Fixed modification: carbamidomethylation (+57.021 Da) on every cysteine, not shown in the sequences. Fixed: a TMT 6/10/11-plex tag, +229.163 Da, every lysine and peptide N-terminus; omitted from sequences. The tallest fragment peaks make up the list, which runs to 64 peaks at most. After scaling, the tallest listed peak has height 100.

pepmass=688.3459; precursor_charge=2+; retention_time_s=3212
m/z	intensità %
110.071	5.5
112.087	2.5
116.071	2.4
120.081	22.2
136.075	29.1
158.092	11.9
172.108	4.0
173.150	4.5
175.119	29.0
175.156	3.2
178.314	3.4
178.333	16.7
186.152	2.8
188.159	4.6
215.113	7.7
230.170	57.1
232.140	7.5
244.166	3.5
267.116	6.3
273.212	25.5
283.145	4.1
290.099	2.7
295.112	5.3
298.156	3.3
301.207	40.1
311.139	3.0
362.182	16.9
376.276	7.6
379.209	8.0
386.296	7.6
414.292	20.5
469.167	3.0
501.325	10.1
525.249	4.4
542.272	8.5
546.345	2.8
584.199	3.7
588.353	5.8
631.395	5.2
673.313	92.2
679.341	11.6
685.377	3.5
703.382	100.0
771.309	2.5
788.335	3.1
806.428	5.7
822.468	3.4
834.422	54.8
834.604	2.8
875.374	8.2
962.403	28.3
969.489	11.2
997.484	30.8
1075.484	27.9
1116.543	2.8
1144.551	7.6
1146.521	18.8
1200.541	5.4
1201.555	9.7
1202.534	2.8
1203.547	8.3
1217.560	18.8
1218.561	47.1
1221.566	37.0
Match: AISSDMYFGR (0.99)
Molecular formula: C58[13C]4H95N14[15N]O18S | Calculated monoisotopic mass: 1374.6805 Da | Intensity explained: 76% | Backbone bonds with an ion: 9 of 9 | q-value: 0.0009 | Species: Homo sapiens | Precursor neutral mass: 1374.677 Da
Ion assignments:
b5: 703.382
y5: 673.313
tag ion: 230.170
b6: 834.422
b1: 301.207
b7: 997.484
immonium Y: 136.075
y1: 175.119
y8: 962.403
y9: 1075.484
a1: 273.212
immonium F: 120.081
b2: 414.292
y3-NH3: 362.182
y1-NH3: 158.092
precursor-H2O 2+: 679.341
a7: 969.489
b3: 501.325
y4: 542.272
y7: 875.374
y3: 379.209
y2-NH3: 215.113
b8: 1144.551
a2: 386.296
y2: 232.140
int(MY-CO): 267.116
b4: 588.353
a6: 806.428
int(MY): 295.112
y4-NH3: 525.249
int(YF-CO): 283.145
b5-H2O: 685.377
y6: 788.335
int(YF): 311.139
int(SSD): 290.099
y6-NH3: 771.309
immonium R-NH3: 112.087

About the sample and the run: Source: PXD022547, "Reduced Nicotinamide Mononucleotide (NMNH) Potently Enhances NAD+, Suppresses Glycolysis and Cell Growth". The biological material was derived from Homo sapiens. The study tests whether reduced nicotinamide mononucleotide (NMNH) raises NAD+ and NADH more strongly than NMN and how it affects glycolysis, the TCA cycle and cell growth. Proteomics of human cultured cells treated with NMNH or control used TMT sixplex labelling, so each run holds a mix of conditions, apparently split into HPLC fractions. The sample: material: cultured cells. Proteolytic enzyme: trypsin. Mass spectrometer: Orbitrap Fusion Lumos. Fragmentation method: HCD.